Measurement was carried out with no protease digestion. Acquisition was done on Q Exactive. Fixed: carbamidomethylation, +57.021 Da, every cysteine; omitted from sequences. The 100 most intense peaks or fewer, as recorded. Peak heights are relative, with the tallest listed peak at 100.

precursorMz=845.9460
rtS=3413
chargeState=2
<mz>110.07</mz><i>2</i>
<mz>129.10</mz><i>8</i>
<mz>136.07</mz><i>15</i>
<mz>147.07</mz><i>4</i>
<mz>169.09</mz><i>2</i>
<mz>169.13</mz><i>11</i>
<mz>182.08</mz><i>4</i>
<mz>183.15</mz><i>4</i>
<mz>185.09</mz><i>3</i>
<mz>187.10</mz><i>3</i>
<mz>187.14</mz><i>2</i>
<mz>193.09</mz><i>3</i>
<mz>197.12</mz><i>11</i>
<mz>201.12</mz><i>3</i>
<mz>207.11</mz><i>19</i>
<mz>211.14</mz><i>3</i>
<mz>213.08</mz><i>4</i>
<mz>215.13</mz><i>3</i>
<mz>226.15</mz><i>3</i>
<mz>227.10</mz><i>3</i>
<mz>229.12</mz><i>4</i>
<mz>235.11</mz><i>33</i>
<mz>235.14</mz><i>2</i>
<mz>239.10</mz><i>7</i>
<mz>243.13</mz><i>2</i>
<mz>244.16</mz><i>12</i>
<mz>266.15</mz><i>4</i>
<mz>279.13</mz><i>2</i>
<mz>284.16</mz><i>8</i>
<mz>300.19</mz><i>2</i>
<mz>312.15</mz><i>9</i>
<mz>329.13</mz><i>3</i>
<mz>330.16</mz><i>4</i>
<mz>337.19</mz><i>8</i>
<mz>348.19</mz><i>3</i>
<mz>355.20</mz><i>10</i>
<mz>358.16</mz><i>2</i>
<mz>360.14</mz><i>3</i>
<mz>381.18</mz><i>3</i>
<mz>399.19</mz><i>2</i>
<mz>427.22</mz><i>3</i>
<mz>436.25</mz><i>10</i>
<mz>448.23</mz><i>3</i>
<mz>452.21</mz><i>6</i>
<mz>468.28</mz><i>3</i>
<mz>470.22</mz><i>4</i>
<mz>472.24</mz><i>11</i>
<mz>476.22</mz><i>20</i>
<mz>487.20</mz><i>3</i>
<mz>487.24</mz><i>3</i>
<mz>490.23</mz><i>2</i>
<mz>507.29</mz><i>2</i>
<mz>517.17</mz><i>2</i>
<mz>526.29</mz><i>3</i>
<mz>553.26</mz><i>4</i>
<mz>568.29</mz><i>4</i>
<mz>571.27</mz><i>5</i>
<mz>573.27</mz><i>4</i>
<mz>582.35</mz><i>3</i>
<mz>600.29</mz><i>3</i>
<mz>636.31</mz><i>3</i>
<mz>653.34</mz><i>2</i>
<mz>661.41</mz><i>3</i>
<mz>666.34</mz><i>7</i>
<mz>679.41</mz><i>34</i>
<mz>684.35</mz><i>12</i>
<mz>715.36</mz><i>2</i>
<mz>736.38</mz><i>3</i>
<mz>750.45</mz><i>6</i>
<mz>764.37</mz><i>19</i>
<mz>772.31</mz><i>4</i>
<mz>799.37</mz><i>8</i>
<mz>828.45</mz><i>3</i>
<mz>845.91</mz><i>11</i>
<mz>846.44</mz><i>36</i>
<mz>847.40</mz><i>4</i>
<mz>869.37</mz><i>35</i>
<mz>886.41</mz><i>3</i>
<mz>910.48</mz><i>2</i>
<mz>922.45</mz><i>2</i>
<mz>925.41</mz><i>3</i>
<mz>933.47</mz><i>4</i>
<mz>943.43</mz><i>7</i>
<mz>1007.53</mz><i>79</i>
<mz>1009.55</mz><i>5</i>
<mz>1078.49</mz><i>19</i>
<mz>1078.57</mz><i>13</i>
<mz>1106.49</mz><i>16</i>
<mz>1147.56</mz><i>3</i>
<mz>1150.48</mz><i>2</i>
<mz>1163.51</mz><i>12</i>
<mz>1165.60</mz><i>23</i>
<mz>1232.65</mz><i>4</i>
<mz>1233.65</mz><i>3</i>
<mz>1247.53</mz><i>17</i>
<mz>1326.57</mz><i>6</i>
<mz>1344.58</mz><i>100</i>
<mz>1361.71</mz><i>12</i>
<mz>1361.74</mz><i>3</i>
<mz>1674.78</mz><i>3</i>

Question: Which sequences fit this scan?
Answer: ITDPVSAPCAPPLQPK
Match confidence: confident

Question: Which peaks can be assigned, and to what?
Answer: 244.16: y2; 582.35: y5; 679.41: y6; 750.45: y7; 910.48: y8; 1007.53: y9; 1078.57: y10; 1165.60: y11; 1361.71: y13; 215.13: b2; 330.16: b3; 427.22: b4; 526.29: b5; 684.35: b7; 226.15: y2-H2O; 355.20: y3-NH3; 468.28: y4-NH3; 312.15: b3-H2O; 666.34: b7-H2O; 266.15: internal APP; 284.16: internal PVS; 329.13: internal APC; 399.19: internal DPVS; 436.25: internal PPLQ; 636.31: internal PCAPPL
Probable second peptide in the scan: AYIPPSGHPPESGYGY (2+), giving 235.11: b2; 239.10: y2; 348.19: b3; 772.31: y7; 869.37: y8; 1150.48: y11; 1247.53: y12; 1344.58: y13